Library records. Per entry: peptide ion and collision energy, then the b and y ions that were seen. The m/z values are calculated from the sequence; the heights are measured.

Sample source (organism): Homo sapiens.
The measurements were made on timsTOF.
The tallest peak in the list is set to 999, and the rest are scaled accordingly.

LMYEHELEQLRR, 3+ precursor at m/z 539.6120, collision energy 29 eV
245.132|189 b2
286.685|249 y4++
407.748|112 y6++
408.195|202 b3
472.270|151 y7++
537.238|159 b4
540.799|126 y8++
587.266|166 b9++
605.320|508 y9++
674.297|112 b5
686.852|999 y10++
701.405|118 y5
752.372|139 y11++
1080.591|76 y8

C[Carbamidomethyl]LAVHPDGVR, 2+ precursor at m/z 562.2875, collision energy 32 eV
274.122|655 b2
331.209|335 y3
345.159|999 b3
444.228|174 b4
446.236|292 y4
543.289|721 y5
581.286|396 b5
678.339|155 b6
680.347|655 y6
779.416|561 y7
793.366|344 b7
850.453|811 y8
949.456|372 b9

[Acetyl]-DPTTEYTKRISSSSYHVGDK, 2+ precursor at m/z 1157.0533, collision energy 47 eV
718.352|617 y6
805.384|978 y7
979.448|999 y9
1134.543|468 b9
1179.564|574 y11
1335.665|850 y12
1595.755|489 b14

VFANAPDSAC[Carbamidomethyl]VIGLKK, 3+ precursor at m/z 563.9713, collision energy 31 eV
247.144|999 b2
318.181|560 b3
409.252|991 y7++
445.313|503 y4
488.286|577 y9++
503.261|837 b5
558.397|609 y5
594.326|658 y11++
629.845|796 y12++
657.466|479 y6
686.866|796 y13++
722.385|918 y14++
795.919|723 y15++
817.496|617 y7
888.534|682 y8
975.566|699 y9
1033.441|211 b10
1090.593|422 y10
1187.645|317 y11
1245.593|779 b12
1258.682|430 y12

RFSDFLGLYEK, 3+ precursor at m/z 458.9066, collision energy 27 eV
276.155|345 y2
391.209|485 b3
439.219|703 y3
506.236|598 b4
552.303|274 y4
609.324|816 y5
653.304|999 b5
722.408|697 y6
766.388|443 b6
823.410|324 b7
869.477|401 y7

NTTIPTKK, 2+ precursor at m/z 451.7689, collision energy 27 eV
275.208|725 y2
376.255|688 y3
430.230|615 b4
473.308|999 y4
586.392|755 y5
687.440|889 y6
756.425|299 b7
788.488|445 y7

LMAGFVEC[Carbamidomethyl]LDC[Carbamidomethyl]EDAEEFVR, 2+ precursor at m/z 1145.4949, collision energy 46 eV
274.187|567 y2
373.190|810 b4
520.259|630 b5
550.298|585 y4
619.327|612 b6
679.341|306 y5
748.370|999 b7
750.378|972 y6
865.405|396 y7
908.400|216 b8
1021.485|702 b9
1136.511|450 b10
1154.478|666 y9
1269.505|441 y10
1296.542|297 b11
1382.589|333 y11
1671.662|378 y13